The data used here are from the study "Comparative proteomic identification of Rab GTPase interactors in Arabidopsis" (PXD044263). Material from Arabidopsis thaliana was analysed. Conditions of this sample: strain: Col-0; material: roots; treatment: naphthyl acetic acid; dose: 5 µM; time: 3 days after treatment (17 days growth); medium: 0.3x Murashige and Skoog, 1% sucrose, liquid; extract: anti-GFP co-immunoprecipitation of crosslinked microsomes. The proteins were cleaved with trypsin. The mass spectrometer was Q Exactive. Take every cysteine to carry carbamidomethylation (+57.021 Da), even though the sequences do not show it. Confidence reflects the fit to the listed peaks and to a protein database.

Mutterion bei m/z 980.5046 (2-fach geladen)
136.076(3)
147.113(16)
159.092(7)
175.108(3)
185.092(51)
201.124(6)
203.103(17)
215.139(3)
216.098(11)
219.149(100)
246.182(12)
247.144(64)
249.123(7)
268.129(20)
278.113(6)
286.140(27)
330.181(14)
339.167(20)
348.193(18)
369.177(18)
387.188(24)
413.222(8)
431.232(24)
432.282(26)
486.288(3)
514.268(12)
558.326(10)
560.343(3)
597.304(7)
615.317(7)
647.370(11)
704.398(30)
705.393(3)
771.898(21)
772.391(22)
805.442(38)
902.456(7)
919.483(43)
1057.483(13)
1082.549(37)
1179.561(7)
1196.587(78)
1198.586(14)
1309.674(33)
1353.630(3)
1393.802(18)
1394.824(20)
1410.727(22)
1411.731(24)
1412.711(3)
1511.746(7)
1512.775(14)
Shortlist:
1. FVTTTTINYNTGSQSVVK (99%)
Mods: none
Theoretical neutral mass: 1958.9949 Da
Mass error: -0.1 ppm
Cleavages seen: 14 of 17
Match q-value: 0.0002
Order not shown by the fragments: F1-V2, S15-V16
Fragment matches:
m/z 136.076: imm(Y)
m/z 147.113: y1
m/z 175.108: int TT-CO
m/z 185.092: int TT-H2O
m/z 201.124: int VT
m/z 203.103: int TT
m/z 215.139: int TI
m/z 216.098: int NT
m/z 219.149: a2
m/z 246.182: y2
m/z 247.144: b2
m/z 278.113: int NY
m/z 330.181: b3-H2O
m/z 348.193: b3
m/z 431.232: b4-H2O
m/z 432.282: y4
m/z 560.343: y5
m/z 647.370: y6
m/z 704.398: y7
m/z 805.442: y8
m/z 902.456: y9-NH3
m/z 919.483: y9
m/z 1082.549: y10
m/z 1179.561: y11-NH3
m/z 1196.587: y11
m/z 1309.674: y12
m/z 1410.727: y13
m/z 1411.731: y13+i